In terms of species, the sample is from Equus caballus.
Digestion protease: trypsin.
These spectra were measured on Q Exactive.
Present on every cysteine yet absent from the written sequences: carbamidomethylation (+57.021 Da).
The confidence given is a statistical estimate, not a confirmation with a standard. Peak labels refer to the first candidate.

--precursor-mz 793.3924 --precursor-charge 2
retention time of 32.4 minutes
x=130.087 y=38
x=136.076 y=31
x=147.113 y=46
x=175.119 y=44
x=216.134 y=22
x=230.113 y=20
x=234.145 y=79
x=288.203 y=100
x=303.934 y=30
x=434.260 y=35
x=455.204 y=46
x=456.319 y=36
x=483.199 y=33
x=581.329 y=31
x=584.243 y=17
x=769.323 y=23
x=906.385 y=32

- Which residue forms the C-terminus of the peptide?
  K, lysine.

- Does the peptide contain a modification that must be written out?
  Yes, it has cyclisation to pyroglutamate on the N-terminus.

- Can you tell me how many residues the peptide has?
  14 amino acid residues.

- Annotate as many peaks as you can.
  y1 147.113, y2 234.145, y4 434.260, y5 581.329, b4 483.199, b5 584.243, b7 769.323, b8 906.385, y1-17 130.087, y2-18 216.134, a4 455.204, Imm-Y 136.076

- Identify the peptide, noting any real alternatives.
  (pyro)-QAYHTANHVFSLSK
How sure: 99%

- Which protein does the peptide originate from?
  Alpha-2-macroglobulin (A2M, F6QAD8), residues 445 to 458.